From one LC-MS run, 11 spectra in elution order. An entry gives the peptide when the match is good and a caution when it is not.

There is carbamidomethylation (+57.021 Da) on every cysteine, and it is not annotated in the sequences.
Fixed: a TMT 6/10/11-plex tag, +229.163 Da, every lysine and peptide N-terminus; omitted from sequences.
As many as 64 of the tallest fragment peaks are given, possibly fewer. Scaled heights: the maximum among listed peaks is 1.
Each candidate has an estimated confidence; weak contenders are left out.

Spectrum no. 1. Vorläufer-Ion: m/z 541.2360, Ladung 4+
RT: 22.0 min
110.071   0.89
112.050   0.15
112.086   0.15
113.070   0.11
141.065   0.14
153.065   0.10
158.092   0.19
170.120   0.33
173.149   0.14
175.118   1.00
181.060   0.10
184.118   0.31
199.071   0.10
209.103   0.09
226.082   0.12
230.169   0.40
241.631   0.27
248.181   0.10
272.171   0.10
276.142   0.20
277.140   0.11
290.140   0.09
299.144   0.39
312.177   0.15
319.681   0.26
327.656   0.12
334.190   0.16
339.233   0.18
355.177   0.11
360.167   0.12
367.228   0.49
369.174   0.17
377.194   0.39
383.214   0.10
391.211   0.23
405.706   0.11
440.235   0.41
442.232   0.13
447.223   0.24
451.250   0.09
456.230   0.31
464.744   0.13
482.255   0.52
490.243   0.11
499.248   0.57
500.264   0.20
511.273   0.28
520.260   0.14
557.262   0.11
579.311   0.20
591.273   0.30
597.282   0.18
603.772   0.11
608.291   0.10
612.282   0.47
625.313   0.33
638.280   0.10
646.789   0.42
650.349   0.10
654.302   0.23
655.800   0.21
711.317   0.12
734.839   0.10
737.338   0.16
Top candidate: HDDGTQS(+79.97)DSENAGAHRR
Reliability: toss-up
Could also be: HDDGTQSDS(+79.97)ENAGAHRR (long shot); HDDGT(+79.97)QSDSENAGAHRR (long shot)
The site of the modification is ambiguous.
Assigned peaks (best match):
mz,ion
110.07,immonium H
112.09,immonium R-NH3
158.09,y1-NH3
175.12,y1
184.12,b1²⁺
209.10,internal AH
230.17,whole tag
241.63,b2²⁺
290.14,b3-H2O²⁺
299.14,b3²⁺
327.66,b4²⁺
334.19,y6²⁺
339.23,a1
367.23,b1
369.17,b5-H2O²⁺
391.21,y7²⁺
447.22,y8-NH3²⁺
451.25,y3-NH3
482.26,b2
490.24,y9-H2O²⁺
499.25,y9²⁺
579.31,y5-NH3
591.27,y11-H3PO4²⁺
597.28,b3
650.35,y6-NH3
654.30,b4
737.34,b5-H2O

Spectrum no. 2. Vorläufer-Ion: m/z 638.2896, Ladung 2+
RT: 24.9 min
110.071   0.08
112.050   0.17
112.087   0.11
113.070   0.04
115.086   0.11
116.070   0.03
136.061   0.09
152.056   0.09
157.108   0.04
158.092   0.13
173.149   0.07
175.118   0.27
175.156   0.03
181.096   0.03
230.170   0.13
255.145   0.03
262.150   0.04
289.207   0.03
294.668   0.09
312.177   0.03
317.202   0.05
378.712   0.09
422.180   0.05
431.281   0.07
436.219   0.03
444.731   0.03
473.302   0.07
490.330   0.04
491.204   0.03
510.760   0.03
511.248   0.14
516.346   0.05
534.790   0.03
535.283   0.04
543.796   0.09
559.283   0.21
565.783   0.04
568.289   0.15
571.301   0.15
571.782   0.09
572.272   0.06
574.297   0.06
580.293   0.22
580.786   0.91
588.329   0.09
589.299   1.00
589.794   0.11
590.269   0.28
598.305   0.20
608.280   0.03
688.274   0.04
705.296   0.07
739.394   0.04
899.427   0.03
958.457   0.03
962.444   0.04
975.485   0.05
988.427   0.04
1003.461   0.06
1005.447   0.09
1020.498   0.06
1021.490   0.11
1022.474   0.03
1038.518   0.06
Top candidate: SRDVS(+79.97)CSR
Reliability: near certain
Chemical formula: C43[13C]4H84N16[15N]O20PS
Backbone bonds with an ion: 6 of 7
Assigned peaks:
mz,ion
112.09,immonium R-NH3
157.11,y1-H2O
158.09,y1-NH3
175.12,y1
230.17,whole tag
262.15,y2
289.21,a1
317.20,b1
378.71,b5-H3PO4²⁺
422.18,y3
473.30,b2
491.20,y4-H3PO4
571.30,b3-NH3
588.33,b3
589.30,precursor-H3PO4²⁺
590.27,y5-H3PO4
705.30,y6-H3PO4

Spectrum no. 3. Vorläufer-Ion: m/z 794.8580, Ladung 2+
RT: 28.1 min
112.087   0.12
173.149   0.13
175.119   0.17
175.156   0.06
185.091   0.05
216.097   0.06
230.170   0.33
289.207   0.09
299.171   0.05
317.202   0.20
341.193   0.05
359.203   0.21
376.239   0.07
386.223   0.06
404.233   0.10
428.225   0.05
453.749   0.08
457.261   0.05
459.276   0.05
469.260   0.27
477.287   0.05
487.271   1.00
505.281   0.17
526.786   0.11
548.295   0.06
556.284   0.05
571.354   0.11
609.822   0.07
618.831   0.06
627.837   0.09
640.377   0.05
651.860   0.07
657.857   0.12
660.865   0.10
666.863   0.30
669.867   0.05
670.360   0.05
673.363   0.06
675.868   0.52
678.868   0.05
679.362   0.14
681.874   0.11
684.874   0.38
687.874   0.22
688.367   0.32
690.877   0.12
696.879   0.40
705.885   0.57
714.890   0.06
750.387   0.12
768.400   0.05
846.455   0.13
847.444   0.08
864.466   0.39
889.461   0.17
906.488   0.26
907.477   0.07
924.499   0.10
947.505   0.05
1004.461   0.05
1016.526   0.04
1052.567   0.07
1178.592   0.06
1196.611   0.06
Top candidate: SST(+79.97)PPRQSPS(+79.97)R
Reliability: very likely
Chemical formula: C56[13C]4H104N19[15N]O26P2
Backbone bonds with an ion: 4 of 10
Assigned peaks:
mz,ion
112.09,immonium R-NH3
175.12,y1
230.17,whole tag
289.21,a1
317.20,b1
341.19,y3-H3PO4
376.24,a2
386.22,b2-H2O
404.23,b2
428.23,y4-H3PO4
453.75,y8-H3PO4²⁺
487.27,b3-H3PO4
526.79,b8-H3PO4²⁺
556.28,y5-H3PO4
906.49,y8-H3PO4
1004.46,y8
1052.57,b8-H3PO4

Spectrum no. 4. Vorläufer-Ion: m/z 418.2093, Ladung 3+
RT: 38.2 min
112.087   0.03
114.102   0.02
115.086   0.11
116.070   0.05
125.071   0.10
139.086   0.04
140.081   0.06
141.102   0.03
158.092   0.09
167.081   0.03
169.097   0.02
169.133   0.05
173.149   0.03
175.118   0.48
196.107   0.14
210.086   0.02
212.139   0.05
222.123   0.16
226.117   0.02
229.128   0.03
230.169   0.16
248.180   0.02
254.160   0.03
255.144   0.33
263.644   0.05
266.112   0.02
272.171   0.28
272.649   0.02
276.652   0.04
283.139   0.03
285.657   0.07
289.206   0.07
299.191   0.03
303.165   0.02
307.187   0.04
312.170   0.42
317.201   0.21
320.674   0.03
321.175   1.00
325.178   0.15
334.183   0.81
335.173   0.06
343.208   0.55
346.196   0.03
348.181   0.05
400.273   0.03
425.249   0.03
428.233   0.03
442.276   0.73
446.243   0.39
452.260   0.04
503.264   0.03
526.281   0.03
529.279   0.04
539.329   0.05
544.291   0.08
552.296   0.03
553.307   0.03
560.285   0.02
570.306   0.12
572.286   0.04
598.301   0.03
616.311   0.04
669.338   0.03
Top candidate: SETS(+79.97)PVAPR
Reliability: likely
Could also be: SET(+79.97)SPVAPR (long shot)
The site of the modification is ambiguous.
Assigned peaks (best match):
mz,ion
112.09,immonium R-NH3
141.10,internal AP-CO
158.09,y1-NH3
169.10,internal AP
175.12,y1
230.17,whole tag
254.16,y2-H2O
255.14,y2-NH3
272.17,y2
289.21,a1
317.20,b1
343.21,y3
425.25,y4-NH3
428.23,b2-H2O
442.28,y4
446.24,b2
529.28,b3-H2O
539.33,y5
616.31,b4-H3PO4

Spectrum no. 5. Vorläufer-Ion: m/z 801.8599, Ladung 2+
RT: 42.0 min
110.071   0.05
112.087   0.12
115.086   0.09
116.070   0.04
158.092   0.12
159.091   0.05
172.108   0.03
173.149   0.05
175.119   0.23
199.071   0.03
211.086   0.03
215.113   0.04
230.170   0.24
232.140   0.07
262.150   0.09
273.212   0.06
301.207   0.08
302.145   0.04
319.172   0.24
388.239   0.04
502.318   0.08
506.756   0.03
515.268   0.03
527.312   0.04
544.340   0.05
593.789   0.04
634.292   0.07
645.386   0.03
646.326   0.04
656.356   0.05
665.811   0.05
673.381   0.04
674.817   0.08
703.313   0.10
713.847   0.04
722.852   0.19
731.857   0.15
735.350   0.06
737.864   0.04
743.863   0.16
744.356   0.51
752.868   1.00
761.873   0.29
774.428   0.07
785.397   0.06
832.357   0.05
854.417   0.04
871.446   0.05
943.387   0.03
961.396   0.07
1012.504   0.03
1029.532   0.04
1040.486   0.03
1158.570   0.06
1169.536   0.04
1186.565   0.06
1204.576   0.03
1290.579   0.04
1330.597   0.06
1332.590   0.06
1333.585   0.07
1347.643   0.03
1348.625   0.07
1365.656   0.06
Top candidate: ASREES(+79.97)WESGR
Reliability: near certain
Chemical formula: C60[13C]4H101N19[15N]O26P
Backbone bonds with an ion: 8 of 10
Assigned peaks:
mz,ion
112.09,immonium R-NH3
158.09,y1-NH3
159.09,immonium W
175.12,y1
215.11,y2-NH3
230.17,whole tag
232.14,y2
273.21,a1
301.21,b1
302.15,y3-NH3
319.17,y3
388.24,b2
527.31,b3-NH3
544.34,b3
593.79,b8-H3PO4²⁺
634.29,y5
645.39,a4
656.36,b4-NH3
665.81,b10-H3PO4²⁺
673.38,b4
703.31,y6-H3PO4
752.87,precursor-H3PO4²⁺
785.40,b5-NH3
832.36,y7-H3PO4
871.45,b6-H3PO4
961.40,y8-H3PO4
1186.57,b8-H3PO4

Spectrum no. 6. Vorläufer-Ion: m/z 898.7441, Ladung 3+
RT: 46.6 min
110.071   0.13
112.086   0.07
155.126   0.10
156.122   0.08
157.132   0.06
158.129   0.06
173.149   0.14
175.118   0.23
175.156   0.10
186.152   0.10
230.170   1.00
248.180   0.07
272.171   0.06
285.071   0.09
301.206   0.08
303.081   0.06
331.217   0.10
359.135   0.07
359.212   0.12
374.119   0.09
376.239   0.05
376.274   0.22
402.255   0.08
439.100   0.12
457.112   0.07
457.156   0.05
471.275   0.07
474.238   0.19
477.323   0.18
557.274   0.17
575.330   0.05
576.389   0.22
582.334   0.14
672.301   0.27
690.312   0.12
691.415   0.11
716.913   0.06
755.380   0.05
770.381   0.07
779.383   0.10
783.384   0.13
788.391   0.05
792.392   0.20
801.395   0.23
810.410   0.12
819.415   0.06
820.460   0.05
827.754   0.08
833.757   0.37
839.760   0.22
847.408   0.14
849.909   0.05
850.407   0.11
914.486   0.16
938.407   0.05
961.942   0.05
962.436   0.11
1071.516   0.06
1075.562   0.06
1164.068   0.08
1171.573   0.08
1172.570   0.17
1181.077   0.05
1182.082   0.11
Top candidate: EDT(+79.97)DHEEKAS(+79.97)NEDVTK
Reliability: near certain
Chemical formula: C97[13C]12H177N24[15N]3O47P2
Backbone bonds with an ion: 7 of 15
Assigned peaks:
mz,ion
110.07,immonium H
230.17,whole tag
331.22,a1
359.21,b1
376.27,y1
474.24,b2
477.32,y2
557.27,b3-H3PO4
576.39,y3
672.30,b4-H3PO4
691.42,y4
820.46,y5
938.41,b6-H3PO4

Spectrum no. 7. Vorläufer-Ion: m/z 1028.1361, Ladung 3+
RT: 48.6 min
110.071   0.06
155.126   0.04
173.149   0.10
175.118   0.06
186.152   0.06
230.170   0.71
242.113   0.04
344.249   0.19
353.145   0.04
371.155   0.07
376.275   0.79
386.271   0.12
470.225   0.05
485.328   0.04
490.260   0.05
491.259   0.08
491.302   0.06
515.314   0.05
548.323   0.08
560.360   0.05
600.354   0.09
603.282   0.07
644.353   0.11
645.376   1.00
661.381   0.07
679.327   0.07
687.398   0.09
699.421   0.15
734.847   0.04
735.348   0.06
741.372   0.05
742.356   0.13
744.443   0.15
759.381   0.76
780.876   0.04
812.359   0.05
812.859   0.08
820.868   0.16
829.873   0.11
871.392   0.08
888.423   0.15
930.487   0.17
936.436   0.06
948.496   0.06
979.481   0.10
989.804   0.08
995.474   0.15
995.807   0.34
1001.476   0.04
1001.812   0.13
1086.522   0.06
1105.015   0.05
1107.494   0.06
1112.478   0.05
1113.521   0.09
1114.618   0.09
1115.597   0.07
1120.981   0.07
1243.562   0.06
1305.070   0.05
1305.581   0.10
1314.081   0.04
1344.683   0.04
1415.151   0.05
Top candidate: REEDEPEERS(+79.97)GDETPGSEVPGDK
Reliability: very likely
Chemical formula: C117[13C]8H199N32[15N]2O54P
Backbone bonds with an ion: 12 of 22
Assigned peaks:
mz,ion
230.17,whole tag
242.11,internal PGS
371.16,internal PGSE
376.28,y1
386.27,b1
470.23,internal PGSEV
491.30,y2
515.31,b2
548.32,y3
644.35,b3
645.38,y4
734.85,b10-H3PO4²⁺
735.35,b10-H3PO4²⁺ iso1
741.37,b4-H2O
742.36,b4-NH3
744.44,y5
759.38,b4
820.87,b12-H3PO4²⁺
871.39,b5-NH3
888.42,b5
995.47,precursor-H3PO4³⁺
995.81,precursor-H3PO4³⁺ iso1
1113.52,y19-H3PO4²⁺
1120.98,b18-H3PO4²⁺
1243.56,b8
1305.07,b22-H3PO4²⁺
1305.58,b22-H3PO4²⁺ iso1
1344.68,y11

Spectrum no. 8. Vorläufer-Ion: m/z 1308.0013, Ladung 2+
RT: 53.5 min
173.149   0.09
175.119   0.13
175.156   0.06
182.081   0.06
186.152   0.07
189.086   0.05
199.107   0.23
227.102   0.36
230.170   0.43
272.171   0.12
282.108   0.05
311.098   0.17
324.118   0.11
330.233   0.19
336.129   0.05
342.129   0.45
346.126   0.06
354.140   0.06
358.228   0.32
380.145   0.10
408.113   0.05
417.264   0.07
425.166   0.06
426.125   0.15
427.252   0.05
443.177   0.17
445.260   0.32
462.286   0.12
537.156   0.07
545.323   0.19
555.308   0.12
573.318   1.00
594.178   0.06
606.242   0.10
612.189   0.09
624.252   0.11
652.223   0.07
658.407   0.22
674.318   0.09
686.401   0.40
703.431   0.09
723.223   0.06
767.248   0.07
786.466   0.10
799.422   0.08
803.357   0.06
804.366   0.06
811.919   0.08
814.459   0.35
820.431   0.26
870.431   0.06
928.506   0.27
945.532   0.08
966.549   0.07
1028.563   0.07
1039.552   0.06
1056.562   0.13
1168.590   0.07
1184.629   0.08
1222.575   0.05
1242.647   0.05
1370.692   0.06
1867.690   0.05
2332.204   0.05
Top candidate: QSQIQNQQGEDS(+79.97)GS(+79.97)DPEDTY
Reliability: very likely
Could also be: QSQIQNQQGEDS(+79.97)GSDPEDT(+79.97)Y (long shot); QSQIQNQQGEDSGS(+79.97)DPEDT(+79.97)Y (long shot)
The site of the modification is ambiguous.
Chemical formula: C96[13C]4H154N27[15N]O50P2
Backbone bonds with an ion: 11 of 19
Assigned peaks (best match):
mz,ion
182.08,y1
199.11,internal PE-CO
227.10,internal PE
230.17,whole tag
324.12,internal DPE-H2O
330.23,a1
342.13,internal DPE
346.13,internal EDT
358.23,b1
380.15,y3-H2O
417.26,a2
427.25,b2-H2O
443.18,internal PEDT
445.26,b2
545.32,a3
555.31,b3-H2O
573.32,b3
606.24,y5-H2O
624.25,y5
658.41,a4
686.40,b4
786.47,a5
814.46,b5
928.51,b6
1028.56,a7
1056.56,b7
1184.63,b8
1370.69,b10

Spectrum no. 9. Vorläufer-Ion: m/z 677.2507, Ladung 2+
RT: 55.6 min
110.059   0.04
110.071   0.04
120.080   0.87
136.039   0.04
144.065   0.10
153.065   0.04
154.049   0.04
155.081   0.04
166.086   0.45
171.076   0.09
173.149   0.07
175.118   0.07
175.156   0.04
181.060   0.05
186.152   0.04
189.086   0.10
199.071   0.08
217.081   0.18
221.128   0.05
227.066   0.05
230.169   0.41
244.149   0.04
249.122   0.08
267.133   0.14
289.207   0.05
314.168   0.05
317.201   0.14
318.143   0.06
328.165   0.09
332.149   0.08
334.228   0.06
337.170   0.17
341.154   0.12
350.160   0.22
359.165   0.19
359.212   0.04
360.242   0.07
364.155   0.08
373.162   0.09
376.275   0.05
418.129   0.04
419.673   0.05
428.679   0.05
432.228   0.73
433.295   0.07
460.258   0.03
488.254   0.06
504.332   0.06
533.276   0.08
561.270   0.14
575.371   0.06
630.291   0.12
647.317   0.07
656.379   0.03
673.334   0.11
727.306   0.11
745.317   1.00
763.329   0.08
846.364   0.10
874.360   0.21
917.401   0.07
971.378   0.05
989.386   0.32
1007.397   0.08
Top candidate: SDES(+79.97)DEDTF
Reliability: near certain
Chemical formula: C49[13C]4H78N10[15N]O28P
Backbone bonds with an ion: 5 of 8
Assigned peaks:
mz,ion
120.08,immonium F
166.09,y1
189.09,internal DT-CO
199.07,internal DT-H2O
217.08,internal DT
230.17,whole tag
249.12,y2-H2O
267.13,y2
289.21,a1
317.20,b1
432.23,b2
533.28,a3
561.27,b3
630.29,b4-H3PO4
745.32,b5-H3PO4
874.36,b6-H3PO4
989.39,b7-H3PO4

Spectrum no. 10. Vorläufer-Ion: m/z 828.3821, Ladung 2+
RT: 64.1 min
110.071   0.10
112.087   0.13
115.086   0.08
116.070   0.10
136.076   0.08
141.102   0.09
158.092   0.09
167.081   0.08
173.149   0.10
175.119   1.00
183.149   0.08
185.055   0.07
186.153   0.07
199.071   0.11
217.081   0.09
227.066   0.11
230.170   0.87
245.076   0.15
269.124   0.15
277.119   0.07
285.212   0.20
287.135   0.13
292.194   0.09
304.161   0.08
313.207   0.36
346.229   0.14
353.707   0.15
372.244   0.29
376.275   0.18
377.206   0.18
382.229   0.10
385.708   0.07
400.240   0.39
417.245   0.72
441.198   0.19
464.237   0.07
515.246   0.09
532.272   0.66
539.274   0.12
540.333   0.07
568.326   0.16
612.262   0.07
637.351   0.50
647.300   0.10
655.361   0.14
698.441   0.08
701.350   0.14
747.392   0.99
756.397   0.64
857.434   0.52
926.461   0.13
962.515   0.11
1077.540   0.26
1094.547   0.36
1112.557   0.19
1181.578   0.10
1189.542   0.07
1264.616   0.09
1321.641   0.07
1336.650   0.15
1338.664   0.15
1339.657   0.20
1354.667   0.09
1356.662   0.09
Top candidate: M(+15.99)SPAS(+79.97)PIDDIER
Reliability: near certain
Chemical formula: C63[13C]4H112N16[15N]O27PS
Backbone bonds with an ion: 8 of 11
Assigned peaks:
mz,ion
112.09,immonium R-NH3
158.09,y1-NH3
175.12,y1
230.17,whole tag
287.14,y2-NH3
304.16,y2
377.21,b1
400.24,b2-CH4SO
417.25,y3
441.20,internal PIDD
464.24,b2
515.25,y4-NH3
532.27,y4
568.33,b4-CH4SO
647.30,y5
701.35,b5-H3PO4
857.43,y7
926.46,y8-H3PO4
1094.55,y10-H3PO4
1181.58,y11-H3PO4

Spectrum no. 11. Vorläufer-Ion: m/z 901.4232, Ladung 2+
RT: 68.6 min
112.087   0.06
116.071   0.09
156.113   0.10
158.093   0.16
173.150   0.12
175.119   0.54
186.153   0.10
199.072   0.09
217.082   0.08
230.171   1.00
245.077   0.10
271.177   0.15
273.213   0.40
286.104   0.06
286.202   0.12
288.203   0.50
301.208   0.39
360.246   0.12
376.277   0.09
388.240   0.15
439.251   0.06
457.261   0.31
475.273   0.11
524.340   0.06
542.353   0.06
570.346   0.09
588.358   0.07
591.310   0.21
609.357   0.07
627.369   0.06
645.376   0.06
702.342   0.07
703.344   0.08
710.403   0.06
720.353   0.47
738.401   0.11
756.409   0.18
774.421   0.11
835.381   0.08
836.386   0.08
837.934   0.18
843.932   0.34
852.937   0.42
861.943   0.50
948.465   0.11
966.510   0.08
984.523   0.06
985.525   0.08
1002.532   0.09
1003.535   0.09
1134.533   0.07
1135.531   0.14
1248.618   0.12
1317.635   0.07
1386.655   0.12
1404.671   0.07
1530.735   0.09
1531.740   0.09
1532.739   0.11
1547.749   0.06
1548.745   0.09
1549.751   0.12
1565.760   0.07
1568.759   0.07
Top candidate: ASS(+79.97)LGEIDESSELR
Reliability: near certain
Chemical formula: C68[13C]4H122N18[15N]O32P
Backbone bonds with an ion: 9 of 13
Assigned peaks:
mz,ion
112.09,immonium R-NH3
158.09,y1-NH3
175.12,y1
199.07,internal ES-H2O
217.08,internal ES
230.17,whole tag
245.08,internal DE
271.18,y2-NH3
273.21,a1
288.20,y2
301.21,b1
360.25,a2
388.24,b2
457.26,b3-H3PO4
570.35,b4-H3PO4
591.31,y5
627.37,b5-H3PO4
702.34,y6-H2O
720.35,y6
756.41,b6-H3PO4
835.38,y7
836.39,y7 iso1
948.47,y8
984.52,b8-H3PO4
1134.53,y10

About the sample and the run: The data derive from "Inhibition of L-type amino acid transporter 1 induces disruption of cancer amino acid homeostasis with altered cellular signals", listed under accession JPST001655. The sample was sourced from Homo sapiens. Conditions of this sample: material: biliary tract cancer cells; strain: KKU-100; time: 15 min; extract: Fe(III)-IMAC phosphopeptide enrichment. Enzyme: trypsin. Instrument of acquisition: Q Exactive.